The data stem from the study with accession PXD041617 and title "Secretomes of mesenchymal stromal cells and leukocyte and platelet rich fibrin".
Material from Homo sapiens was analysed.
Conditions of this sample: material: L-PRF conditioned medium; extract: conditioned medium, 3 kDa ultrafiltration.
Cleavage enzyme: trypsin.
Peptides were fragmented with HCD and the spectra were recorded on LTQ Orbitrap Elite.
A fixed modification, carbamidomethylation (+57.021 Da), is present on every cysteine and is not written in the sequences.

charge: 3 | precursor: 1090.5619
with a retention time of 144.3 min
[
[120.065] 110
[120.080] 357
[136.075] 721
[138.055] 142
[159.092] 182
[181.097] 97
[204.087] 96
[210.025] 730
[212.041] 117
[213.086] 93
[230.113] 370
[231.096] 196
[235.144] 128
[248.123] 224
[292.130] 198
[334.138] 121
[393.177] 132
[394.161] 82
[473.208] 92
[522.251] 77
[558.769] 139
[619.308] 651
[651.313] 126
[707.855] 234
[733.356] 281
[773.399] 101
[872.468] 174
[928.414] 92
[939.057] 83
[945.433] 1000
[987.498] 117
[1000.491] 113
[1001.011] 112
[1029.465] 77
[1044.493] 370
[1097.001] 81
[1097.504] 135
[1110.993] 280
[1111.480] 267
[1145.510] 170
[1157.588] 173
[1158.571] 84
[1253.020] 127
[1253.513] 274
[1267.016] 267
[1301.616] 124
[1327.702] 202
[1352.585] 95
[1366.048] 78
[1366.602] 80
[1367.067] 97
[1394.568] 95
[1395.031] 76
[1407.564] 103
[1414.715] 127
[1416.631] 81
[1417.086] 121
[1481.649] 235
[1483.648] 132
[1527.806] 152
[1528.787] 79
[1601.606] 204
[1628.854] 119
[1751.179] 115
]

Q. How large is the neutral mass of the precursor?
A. The neutral mass is 3268.664 Da, from (m/z − 1.00728) × 3.

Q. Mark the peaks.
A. 522.25 -> y4, 619.31 -> y5 +P, 733.36 -> y6 +N, 945.43 -> y8 +PD, 1044.49 -> y9 +V, 1157.59 -> y10 +I, 1327.70 -> y12 +GL, 773.40 -> b6, 872.47 -> b7 +V, 987.50 -> b8 +D, 558.77 -> b9++ +E, 1301.62 -> b11 +AN, 651.31 -> b11++, 1414.72 -> b12 +L, 707.86 -> b12++, 1527.81 -> b13 +L, 1628.85 -> b14 +T, 1000.49 -> b17++ +WQG, 928.41 -> y8-NH3, 213.09 -> int. PD, 120.08 -> imm(F), 136.08 -> imm(Y), 159.09 -> imm(W)

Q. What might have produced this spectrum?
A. {"NFRNIQVDEANLLTWQGLIVPDNPPYDK": 0.99}